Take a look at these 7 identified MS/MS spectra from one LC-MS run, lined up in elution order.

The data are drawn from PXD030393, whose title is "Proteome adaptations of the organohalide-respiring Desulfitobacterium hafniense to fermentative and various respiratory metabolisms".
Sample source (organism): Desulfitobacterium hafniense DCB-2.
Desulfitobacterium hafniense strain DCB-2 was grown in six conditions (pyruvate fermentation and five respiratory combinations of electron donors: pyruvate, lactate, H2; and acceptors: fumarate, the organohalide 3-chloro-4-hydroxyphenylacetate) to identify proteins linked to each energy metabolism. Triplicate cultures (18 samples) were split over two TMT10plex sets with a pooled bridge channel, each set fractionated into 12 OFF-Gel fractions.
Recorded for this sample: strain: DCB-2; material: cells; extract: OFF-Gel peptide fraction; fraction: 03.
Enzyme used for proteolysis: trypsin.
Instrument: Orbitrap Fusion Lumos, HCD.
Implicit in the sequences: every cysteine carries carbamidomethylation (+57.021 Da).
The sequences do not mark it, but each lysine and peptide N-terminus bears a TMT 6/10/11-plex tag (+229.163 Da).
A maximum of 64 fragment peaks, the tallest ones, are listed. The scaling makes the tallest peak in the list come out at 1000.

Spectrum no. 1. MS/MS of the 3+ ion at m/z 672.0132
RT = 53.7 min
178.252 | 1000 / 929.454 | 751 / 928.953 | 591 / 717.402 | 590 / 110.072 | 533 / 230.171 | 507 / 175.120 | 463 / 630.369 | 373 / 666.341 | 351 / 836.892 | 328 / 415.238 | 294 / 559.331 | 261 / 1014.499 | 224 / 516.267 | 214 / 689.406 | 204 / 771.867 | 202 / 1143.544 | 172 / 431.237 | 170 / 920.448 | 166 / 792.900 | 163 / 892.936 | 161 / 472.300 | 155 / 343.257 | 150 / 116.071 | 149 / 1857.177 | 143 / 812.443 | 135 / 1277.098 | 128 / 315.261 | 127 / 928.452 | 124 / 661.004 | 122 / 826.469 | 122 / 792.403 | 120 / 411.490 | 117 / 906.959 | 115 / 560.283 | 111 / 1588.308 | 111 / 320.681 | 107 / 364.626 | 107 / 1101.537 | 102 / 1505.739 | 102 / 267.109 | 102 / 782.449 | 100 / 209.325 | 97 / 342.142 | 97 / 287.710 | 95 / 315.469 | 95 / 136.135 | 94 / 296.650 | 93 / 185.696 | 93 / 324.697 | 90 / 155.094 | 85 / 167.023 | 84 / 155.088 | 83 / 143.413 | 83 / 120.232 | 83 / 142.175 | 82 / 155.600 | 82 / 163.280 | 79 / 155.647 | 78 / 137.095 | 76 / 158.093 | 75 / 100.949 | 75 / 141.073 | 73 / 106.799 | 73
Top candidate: LESASHESDRLEQQR
Probability: 0.99
Not ruled out: -
Backbone bonds with an ion: 10 of 14
Protein: histidine kinase (Dhaf_2285, B8FSV5)
Species: Desulfitobacterium hafniense
Measured neutral mass: 2013.018 Da
Fragment ions: 110.07 [immonium H], 158.09 [y1-NH3], 175.12 [y1], 230.17 [intact tag], 267.11 [int(HE)], 315.26 [a1], 343.26 [b1], 415.24 [y6++], 431.24 [y3], 472.30 [b2], 516.27 [y8++], 559.33 [b3], 560.28 [y4], 630.37 [b4], 666.34 [parent-NH3+++], 689.41 [a5], 717.40 [b5], 771.87 [y13++], 792.40 [b12++], 792.90 [b12++ M+1], 812.44 [y6-NH3], 1014.50 [y8-NH3], 1143.54 [y9-NH3]

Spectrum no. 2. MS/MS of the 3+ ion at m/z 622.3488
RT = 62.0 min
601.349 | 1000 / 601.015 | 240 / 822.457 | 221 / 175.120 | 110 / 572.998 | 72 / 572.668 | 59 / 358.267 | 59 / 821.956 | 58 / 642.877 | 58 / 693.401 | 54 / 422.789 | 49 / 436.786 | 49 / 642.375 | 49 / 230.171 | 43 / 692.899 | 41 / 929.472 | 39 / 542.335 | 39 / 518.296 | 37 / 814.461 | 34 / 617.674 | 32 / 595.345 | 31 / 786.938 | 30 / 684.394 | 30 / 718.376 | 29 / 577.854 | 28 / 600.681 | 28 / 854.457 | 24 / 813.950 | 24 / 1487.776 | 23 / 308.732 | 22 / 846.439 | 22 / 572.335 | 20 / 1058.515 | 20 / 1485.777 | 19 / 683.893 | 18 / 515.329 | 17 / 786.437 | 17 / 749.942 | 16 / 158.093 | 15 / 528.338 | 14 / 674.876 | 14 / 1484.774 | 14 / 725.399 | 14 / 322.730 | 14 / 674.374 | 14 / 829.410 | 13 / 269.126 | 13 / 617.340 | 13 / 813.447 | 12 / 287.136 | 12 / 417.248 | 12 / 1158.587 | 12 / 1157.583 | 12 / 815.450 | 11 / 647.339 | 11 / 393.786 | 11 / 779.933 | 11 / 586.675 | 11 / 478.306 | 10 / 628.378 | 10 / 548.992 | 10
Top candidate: GKVEM(+15.99)QAETLER
Probability: 0.90
Not ruled out: -
Backbone bonds with an ion: 8 of 11
Protein: Cyclic pyranopterin monophosphate synthase (moaC, B8FNT2)
Species: Desulfitobacterium hafniense
Measured neutral mass: 1864.025 Da
Fragment ions: 158.09 [y1-NH3], 175.12 [y1], 230.17 [intact tag], 287.14 [y2-NH3], 322.73 [b2++], 417.25 [y3], 436.79 [b4++], 518.30 [y4], 601.02 [parent-CH4SO+++], 647.34 [y5], 674.37 [b8++], 674.88 [b8++ M+1], 718.38 [y6], 829.41 [y7-NH3], 846.44 [y7], 929.47 [y8-CH4SO], 1058.52 [y9-CH4SO], 1157.58 [y10-CH4SO], 1158.59 [y10-CH4SO M+1]

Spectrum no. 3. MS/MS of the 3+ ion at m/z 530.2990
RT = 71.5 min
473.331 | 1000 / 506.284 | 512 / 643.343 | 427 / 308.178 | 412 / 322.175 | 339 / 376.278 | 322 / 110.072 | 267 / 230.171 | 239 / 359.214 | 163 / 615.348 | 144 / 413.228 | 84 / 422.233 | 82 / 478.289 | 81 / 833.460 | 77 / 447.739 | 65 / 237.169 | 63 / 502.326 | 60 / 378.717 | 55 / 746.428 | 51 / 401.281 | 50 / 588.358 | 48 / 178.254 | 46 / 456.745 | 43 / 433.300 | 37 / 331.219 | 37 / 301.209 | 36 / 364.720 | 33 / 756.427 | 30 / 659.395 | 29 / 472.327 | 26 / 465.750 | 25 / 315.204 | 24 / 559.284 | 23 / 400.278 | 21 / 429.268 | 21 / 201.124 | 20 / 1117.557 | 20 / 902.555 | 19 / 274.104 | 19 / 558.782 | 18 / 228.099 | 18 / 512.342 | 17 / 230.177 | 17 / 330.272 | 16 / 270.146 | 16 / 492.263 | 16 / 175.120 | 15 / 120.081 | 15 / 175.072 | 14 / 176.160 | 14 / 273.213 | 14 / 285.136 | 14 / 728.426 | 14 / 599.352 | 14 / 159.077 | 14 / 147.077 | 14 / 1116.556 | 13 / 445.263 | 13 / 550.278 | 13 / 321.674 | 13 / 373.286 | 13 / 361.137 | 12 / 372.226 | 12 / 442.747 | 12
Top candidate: EFHLSSADPK
Probability: 0.99
Not ruled out: -
Backbone bonds with an ion: 9 of 9
Protein: aspartate kinase (Dhaf_3243, B8G1K9)
Species: Desulfitobacterium hafniense
Measured neutral mass: 1587.875 Da
Fragment ions: 110.07 [immonium H], 120.08 [immonium F], 147.08 [int(SS-CO)], 159.08 [int(SA)], 175.07 [int(SS)], 201.12 [int(LS)], 230.17 [intact tag], 237.17 [y2++], 274.10 [int(SAD)], 285.14 [int(FH)], 322.18 [b3++], 331.22 [a1], 359.21 [b1], 361.14 [int(SSAD)], 376.28 [y1], 378.72 [b4++], 413.23 [b5-H2O++], 422.23 [b5++], 456.75 [b6-H2O++], 465.75 [b6++], 473.33 [y2], 478.29 [a2], 492.26 [b7-H2O++], 506.28 [b2], 558.78 [b8++], 559.28 [b8++ M+1], 588.36 [y3], 615.35 [a3], 643.34 [b3], 659.40 [y4], 746.43 [y5], 756.43 [b4], 833.46 [y6], 1116.56 [b8]

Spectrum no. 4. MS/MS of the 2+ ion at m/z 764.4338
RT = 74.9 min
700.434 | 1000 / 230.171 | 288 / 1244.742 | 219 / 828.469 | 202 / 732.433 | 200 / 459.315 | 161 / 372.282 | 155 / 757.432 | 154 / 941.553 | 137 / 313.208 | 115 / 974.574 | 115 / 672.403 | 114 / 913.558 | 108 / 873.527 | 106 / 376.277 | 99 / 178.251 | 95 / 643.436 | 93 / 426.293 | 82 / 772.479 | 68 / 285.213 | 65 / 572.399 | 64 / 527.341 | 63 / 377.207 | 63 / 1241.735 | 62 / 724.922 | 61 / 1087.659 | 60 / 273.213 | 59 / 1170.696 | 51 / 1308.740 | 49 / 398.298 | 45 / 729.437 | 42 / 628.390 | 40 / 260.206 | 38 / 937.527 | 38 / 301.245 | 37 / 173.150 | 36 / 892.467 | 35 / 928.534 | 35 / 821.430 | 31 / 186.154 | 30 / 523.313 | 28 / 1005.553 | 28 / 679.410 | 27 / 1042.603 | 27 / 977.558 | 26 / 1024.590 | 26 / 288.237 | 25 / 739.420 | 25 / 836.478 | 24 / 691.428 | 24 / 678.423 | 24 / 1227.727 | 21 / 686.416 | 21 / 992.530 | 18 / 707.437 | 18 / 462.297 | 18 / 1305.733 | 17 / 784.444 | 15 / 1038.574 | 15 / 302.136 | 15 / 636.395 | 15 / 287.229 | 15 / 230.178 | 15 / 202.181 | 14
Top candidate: M(+15.99)ITTEAIM(+15.99)K
Probability: 0.90
Not ruled out: -
Backbone bonds with an ion: 8 of 8
Protein: Carbon monoxide dehydrogenase (Dhaf_2798, B8FXA3)
Species: Desulfitobacterium hafniense
Measured neutral mass: 1526.853 Da
Fragment ions: 230.17 [intact tag], 376.28 [y1], 377.21 [b1], 426.29 [b2-CH4SO], 459.32 [y2-CH4SO], 462.30 [a2], 523.31 [y2], 527.34 [b3-CH4SO], 572.40 [y3-CH4SO], 628.39 [b4-CH4SO], 636.40 [y3], 643.44 [y4-CH4SO], 707.44 [y4], 732.43 [parent-CH4SO++], 757.43 [b5-CH4SO], 772.48 [y5-CH4SO], 821.43 [b5], 828.47 [b6-CH4SO], 836.48 [y5], 873.53 [y6-CH4SO], 892.47 [b6], 937.53 [y6], 941.55 [b7-CH4SO], 974.57 [y7-CH4SO], 977.56 [a7], 1005.55 [b7], 1038.57 [y7], 1087.66 [y8-CH4SO]

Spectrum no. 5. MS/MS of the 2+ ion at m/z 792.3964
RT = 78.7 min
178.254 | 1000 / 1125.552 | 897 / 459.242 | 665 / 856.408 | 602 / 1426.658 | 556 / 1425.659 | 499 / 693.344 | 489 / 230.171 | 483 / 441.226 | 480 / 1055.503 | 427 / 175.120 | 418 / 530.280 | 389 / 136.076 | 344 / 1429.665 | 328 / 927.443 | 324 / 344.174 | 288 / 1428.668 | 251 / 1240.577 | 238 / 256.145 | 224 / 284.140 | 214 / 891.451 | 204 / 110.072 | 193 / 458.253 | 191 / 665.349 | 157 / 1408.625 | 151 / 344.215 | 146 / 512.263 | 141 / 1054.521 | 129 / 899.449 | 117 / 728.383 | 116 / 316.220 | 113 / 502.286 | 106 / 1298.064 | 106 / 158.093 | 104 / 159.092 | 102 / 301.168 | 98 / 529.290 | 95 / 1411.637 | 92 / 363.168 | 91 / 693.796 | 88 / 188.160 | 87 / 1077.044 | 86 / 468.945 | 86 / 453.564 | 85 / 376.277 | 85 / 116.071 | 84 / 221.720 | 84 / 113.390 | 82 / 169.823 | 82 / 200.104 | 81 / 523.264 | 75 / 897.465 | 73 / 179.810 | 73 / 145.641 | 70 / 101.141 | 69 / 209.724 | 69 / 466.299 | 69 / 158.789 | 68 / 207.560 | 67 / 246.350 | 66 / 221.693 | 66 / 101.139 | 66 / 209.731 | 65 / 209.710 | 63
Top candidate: NDAYYAQAPWR
Probability: 0.99
Not ruled out: -
Backbone bonds with an ion: 9 of 10
Protein: Oxidoreductase domain protein (Dhaf_4503, B8FWK6)
Species: Desulfitobacterium hafniense
Measured neutral mass: 1582.778 Da
Fragment ions: 136.08 [immonium Y], 158.09 [y1-NH3], 159.09 [immonium W], 175.12 [y1], 200.10 [int(AQ)], 230.17 [intact tag], 256.15 [int(PW-CO)], 284.14 [int(PW)], 316.22 [a1], 344.17 [y2-NH3], 344.22 [b1], 363.17 [int(YAQ)], 458.25 [y3], 459.24 [b2], 502.29 [a3], 529.29 [y4], 530.28 [b3], 665.35 [a4], 693.34 [b4], 728.38 [y6], 856.41 [b5], 891.45 [y7], 899.45 [a6], 927.44 [b6], 1054.52 [y8], 1055.50 [b7], 1125.55 [y9], 1240.58 [y10]

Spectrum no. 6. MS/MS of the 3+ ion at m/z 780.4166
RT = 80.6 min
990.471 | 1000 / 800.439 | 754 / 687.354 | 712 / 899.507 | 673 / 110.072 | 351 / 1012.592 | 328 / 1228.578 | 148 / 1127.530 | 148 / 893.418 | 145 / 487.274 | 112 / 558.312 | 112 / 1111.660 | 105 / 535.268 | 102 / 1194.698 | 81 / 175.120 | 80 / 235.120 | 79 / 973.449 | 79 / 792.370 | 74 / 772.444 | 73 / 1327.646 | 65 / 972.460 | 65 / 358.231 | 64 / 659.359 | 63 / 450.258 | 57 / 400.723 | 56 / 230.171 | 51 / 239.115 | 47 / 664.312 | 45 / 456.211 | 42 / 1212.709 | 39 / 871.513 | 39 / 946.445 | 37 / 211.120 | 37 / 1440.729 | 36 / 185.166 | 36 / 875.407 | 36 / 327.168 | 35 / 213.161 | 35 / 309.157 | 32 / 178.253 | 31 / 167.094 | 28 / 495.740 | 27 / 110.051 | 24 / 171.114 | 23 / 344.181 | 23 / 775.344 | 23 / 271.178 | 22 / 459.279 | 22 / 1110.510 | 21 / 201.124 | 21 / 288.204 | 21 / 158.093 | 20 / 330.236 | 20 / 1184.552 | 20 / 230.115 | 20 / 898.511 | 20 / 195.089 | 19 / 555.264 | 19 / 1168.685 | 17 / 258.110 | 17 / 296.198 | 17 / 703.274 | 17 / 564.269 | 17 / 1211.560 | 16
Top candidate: QEAEIVLVTHPTQESCLR
Probability: 0.99
Not ruled out: -
Backbone bonds with an ion: 16 of 17
Protein: Homoserine dehydrogenase (Dhaf_2479, B8FU93)
Species: Desulfitobacterium hafniense
Measured neutral mass: 2338.228 Da
Fragment ions: 110.07 [immonium H], 158.09 [y1-NH3], 175.12 [y1], 185.17 [int(IV-CO)], 201.12 [int(VT)], 211.12 [int(TH-CO)], 213.16 [int(IV)], 230.12 [int(TQ)], 230.17 [intact tag], 235.12 [int(HP)], 239.12 [int(TH)], 258.11 [int(QE)], 271.18 [y2-NH3], 288.20 [y2], 309.16 [int(PTQ-H2O)], 327.17 [int(PTQ)], 330.24 [a1], 358.23 [b1], 456.21 [int(PTQE)], 459.28 [a2], 487.27 [b2], 495.74 [y8++], 535.27 [y4], 555.26 [y9-H2O++], 558.31 [b3], 564.27 [y9++], 659.36 [a4], 664.31 [y5], 687.35 [b4], 703.27 [int(PTQESC)], 772.44 [a5], 775.34 [y6-NH3], 792.37 [y6], 800.44 [b5], 871.51 [a6], 875.41 [y7-H2O], 893.42 [y7], 899.51 [b6], 972.46 [y8-H2O], 973.45 [y8-NH3], 990.47 [y8], 1012.59 [b7], 1110.51 [y9-NH3], 1111.66 [b8], 1127.53 [y9], 1194.70 [b9-H2O], 1211.56 [y10-NH3], 1212.71 [b9], 1228.58 [y10], 1327.65 [y11], 1440.73 [y12]

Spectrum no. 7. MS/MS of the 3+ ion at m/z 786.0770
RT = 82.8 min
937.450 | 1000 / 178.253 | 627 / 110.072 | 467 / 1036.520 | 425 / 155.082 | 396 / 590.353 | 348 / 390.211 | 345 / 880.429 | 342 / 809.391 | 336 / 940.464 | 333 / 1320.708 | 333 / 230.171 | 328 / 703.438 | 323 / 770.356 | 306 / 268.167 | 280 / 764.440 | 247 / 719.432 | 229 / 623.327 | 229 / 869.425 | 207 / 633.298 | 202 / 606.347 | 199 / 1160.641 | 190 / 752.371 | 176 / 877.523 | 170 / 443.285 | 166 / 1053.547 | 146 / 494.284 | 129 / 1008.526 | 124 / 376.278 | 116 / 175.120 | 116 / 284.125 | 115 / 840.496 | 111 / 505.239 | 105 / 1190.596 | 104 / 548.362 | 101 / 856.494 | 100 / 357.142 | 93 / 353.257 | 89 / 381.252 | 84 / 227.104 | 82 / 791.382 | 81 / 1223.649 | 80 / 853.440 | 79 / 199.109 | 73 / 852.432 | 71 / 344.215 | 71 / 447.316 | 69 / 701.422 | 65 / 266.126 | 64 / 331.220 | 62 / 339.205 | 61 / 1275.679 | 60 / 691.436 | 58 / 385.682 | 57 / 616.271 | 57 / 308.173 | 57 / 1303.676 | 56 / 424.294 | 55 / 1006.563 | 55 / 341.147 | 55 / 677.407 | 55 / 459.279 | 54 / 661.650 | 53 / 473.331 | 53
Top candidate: TYEEGAGVPGLIAVHQDASGR
Probability: 0.99
Not ruled out: -
Backbone bonds with an ion: 18 of 20
Protein: Ketol-acid reductoisomerase (NADP(+)) (ilvC, B8FU98)
Species: Desulfitobacterium hafniense
Measured neutral mass: 2355.209 Da
Fragment ions: 110.07 [immonium H], 155.08 [int(PG)], 175.12 [y1], 230.17 [intact tag], 266.13 [int(HQ)], 268.17 [int(PGL)], 308.17 [int(AVH)], 331.22 [b1], 381.25 [int(PGLI)], 385.68 [y7++], 390.21 [y4], 494.28 [b2], 505.24 [y5], 616.27 [y6-NH3], 623.33 [b3], 633.30 [y6], 752.37 [b4], 770.36 [y7], 791.38 [b5-H2O], 809.39 [b5], 852.43 [a6], 869.43 [y8], 880.43 [b6], 937.45 [b7], 940.46 [y9], 1008.53 [a8], 1036.52 [b8], 1053.55 [y10], 1190.60 [b10], 1223.65 [y12], 1275.68 [a11], 1303.68 [b11], 1320.71 [y13]